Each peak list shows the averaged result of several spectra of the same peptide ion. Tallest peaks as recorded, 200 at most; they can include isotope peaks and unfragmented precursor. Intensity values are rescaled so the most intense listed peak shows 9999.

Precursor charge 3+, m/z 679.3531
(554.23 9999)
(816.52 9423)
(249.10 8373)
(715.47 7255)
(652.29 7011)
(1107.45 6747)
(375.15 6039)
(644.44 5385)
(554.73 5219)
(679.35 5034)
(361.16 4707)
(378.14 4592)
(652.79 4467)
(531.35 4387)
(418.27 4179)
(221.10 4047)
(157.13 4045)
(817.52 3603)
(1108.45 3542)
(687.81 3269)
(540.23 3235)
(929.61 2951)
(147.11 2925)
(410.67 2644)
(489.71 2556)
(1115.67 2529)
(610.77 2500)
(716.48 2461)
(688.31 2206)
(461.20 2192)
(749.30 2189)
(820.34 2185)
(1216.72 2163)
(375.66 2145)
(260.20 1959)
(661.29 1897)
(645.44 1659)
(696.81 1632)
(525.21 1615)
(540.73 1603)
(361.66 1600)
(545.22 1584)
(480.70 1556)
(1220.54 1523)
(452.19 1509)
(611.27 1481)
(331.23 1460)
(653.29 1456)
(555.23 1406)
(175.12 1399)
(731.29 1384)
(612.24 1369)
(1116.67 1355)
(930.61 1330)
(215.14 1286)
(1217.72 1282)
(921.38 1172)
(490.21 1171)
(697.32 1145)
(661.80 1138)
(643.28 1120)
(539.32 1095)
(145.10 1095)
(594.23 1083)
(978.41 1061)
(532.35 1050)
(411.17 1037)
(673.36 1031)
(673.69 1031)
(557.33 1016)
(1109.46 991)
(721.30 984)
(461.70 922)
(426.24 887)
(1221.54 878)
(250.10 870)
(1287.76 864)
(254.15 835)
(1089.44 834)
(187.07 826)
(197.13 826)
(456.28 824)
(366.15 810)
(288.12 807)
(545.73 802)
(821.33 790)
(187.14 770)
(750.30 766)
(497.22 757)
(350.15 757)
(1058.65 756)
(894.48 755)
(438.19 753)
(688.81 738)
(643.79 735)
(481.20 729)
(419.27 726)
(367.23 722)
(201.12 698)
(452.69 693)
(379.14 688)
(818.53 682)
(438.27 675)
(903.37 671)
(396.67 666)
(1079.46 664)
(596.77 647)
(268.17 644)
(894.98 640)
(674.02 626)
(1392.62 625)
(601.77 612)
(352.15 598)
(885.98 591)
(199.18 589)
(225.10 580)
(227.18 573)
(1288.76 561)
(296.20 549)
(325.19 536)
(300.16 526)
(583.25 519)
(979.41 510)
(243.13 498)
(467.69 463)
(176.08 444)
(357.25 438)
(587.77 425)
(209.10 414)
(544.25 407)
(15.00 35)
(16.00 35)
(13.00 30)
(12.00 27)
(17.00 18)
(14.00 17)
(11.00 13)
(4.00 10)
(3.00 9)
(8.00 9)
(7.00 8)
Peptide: Q[Gln->pyro-Glu]HEFSHATGELTALLSAIK
Probability correct: 99%
Alternative assignments: none
Mods: cyclisation to pyroglutamate on Q1
Elemental formula: C91H142N24O29
Intensity explained: 86%
From protein: Fructose-1,6-bisphosphatase class 1 (fbp, P0A993)
Protein's organism: Escherichia coli
Annotated peaks: 147.11 -> y1 | 187.07 -> int(GE) | 187.14 -> int(LT-CO) | 197.13 -> int(LT-H2O) | 199.18 -> int(LL-CO) | 201.12 -> y4-NH3^2 | 209.10 -> int(HA) | 215.14 -> int(LT) | 221.10 -> a2 | 225.10 -> int(SH) | 227.18 -> int(LL) | 243.13 -> int(EL) | 249.10 -> b2 | 250.10 -> b2 iso1 | 260.20 -> y2 | 288.12 -> int(TGE) | 300.16 -> int(GEL) | 331.23 -> y3 | 350.15 -> a3 | 366.15 -> b6-H2O^2 | 375.15 -> b6^2 | 375.66 -> b6^2 iso1 | 378.14 -> b3 | 379.14 -> b3 iso1 | 410.67 -> b7^2 | 411.17 -> b7^2 iso1 | 418.27 -> y4 | 419.27 -> y4 iso1 | 452.19 -> b8-H2O^2 | 452.69 -> b8-H2O^2 iso1 | 461.20 -> b8^2 | 461.70 -> b8^2 iso1 | 480.70 -> b9-H2O^2 | 481.20 -> b9-H2O^2 iso1 | 489.71 -> b9^2 | 490.21 -> b9^2 iso1 | 497.22 -> a4 | 525.21 -> b4 | 531.35 -> y5 | 532.35 -> y5 iso1 | 545.22 -> b10-H2O^2 | 545.73 -> b10-H2O^2 iso1 | 554.23 -> b10^2 | 554.73 -> b10^2 iso1 | 555.23 -> b10^2 iso2 | 594.23 -> b5-H2O | 601.77 -> b11-H2O^2 | 610.77 -> b11^2 | 611.27 -> b11^2 iso1 | 612.24 -> b5 | 644.44 -> y6 | 645.44 -> y6 iso1 | 652.29 -> b12-H2O^2 | 652.79 -> b12-H2O^2 iso1 | 653.29 -> b12-H2O^2 iso2 | 661.29 -> b12^2 | 661.80 -> b12^2 iso1 | 673.36 -> p-H2O^3 | 673.69 -> p-H2O^3 iso1 | 674.02 -> p-H2O^3 iso2 | 679.35 -> p^3 | 687.81 -> b13-H2O^2 | 688.31 -> b13-H2O^2 iso1 | 688.81 -> b13-H2O^2 iso2 | 696.81 -> b13^2 | 697.32 -> b13^2 iso1 | 715.47 -> y7 | 716.48 -> y7 iso1 | 721.30 -> a6 | 731.29 -> b6-H2O | 749.30 -> b6 | 750.30 -> b6 iso1 | 816.52 -> y8 | 817.52 -> y8 iso1 | 818.53 -> y8 iso2 | 820.34 -> b7 | 821.33 -> b7 iso1 | 885.98 -> y17-NH3^2 | 894.48 -> y17^2 | 894.98 -> y17^2 iso1 | 903.37 -> b8-H2O | 921.38 -> b8 | 929.61 -> y9 | 930.61 -> y9 iso1 | 978.41 -> b9 | 979.41 -> b9 iso1 | 1058.65 -> y10 | 1079.46 -> a10 | 1089.44 -> b10-H2O | 1107.45 -> b10 | 1108.45 -> b10 iso1 | 1109.46 -> b10 iso2 | 1115.67 -> y11 | 1116.67 -> y11 iso1 | 1216.72 -> y12 | 1217.72 -> y12 iso1 | 1220.54 -> b11 | 1221.54 -> b11 iso1 | 1287.76 -> y13 | 1288.76 -> y13 iso1 | 1392.62 -> b13

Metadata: Species sampled: Escherichia coli. For these spectra the fragmentation method was HCD.